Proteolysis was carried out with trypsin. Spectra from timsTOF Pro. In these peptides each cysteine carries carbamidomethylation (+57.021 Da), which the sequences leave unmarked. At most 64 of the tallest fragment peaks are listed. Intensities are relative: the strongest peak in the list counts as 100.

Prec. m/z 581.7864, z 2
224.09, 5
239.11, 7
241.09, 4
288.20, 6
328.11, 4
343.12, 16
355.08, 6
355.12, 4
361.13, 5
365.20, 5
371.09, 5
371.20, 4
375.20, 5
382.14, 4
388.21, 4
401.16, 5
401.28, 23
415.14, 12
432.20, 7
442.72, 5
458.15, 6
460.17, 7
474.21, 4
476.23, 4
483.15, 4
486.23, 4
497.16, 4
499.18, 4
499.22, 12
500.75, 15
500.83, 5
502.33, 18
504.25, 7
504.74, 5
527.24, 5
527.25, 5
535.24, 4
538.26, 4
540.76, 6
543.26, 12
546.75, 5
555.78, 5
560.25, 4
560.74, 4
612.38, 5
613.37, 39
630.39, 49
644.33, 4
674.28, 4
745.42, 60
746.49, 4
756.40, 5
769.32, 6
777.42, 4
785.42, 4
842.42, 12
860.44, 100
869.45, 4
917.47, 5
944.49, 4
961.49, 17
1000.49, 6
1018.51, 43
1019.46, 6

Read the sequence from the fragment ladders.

Precursor: m/z 581.7864; charge: 2+; neutral mass: 1161.558 Da.

y series, reading in from the C-terminus, initial value water plus a proton (19.018):
y2 288.20: +269.18 = a gap that may be L/I + R (this step gives no order)
y3 401.28: +113.08 = L/I
y4 502.33: +101.05 = T
y5 630.39: +128.06 = Q
y6 745.42: +115.03 = D
y7 860.44: +115.02 = D
y8 961.49: +101.05 = T
y9 1018.51: +57.02 = G
How far from the last y ion to MH+? 144.06 = a gap that may be G + S (this step gives no order)

Result: (144.06 Da)GTDDQTL(269.18 Da), incomplete where a mass is shown. Any L could be I.

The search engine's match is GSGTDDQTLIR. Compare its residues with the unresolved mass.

- GS: calculated 144.053, observed 144.06
- IR: calculated 269.185, observed 269.18
The peptide's calculated mass is 1161.563 Da.

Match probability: 99%
Assignments:
y2 288.20
internal SGTD 361.13
y3 401.28
internal TDDQ 460.17
y9-H2O++ 500.75
y4 502.33
y5-H2O 612.38
y5-NH3 613.37
y5 630.39
y6 745.42
y7-H2O 842.42
y7 860.44
y8 961.49
y9-H2O 1000.49
y9 1018.51